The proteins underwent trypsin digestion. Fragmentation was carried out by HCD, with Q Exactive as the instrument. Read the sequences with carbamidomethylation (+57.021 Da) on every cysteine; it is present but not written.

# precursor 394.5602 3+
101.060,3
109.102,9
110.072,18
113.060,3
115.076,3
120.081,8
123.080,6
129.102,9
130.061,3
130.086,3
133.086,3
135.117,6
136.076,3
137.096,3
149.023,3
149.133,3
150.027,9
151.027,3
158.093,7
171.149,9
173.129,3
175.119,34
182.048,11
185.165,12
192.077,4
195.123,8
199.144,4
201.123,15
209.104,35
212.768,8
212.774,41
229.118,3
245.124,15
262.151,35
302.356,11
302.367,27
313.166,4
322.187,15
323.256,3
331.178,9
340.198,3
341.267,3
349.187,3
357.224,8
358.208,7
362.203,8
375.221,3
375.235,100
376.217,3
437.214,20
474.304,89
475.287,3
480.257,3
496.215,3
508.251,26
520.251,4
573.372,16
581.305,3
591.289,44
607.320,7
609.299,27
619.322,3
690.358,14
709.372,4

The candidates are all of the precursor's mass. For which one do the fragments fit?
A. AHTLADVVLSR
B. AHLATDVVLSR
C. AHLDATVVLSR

C fits best.

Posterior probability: 0.99
Fragment ions:
  110.072 H immonium
  158.093 y1-NH3
  171.149 internal VV-CO
  173.129 internal TV-CO
  175.119 y1
  199.144 internal VV
  201.123 internal TV
  209.104 b2
  229.118 internal LD
  245.124 y2-NH3
  262.151 y2
  322.187 b3
  357.224 y3-H2O
  358.208 y3-NH3
  375.235 y3
  437.214 b4
  474.304 y4
  480.257 a5
  508.251 b5
  573.372 y5
  581.305 a6
  591.289 b6-H2O
  609.299 b6
  690.358 b7-H2O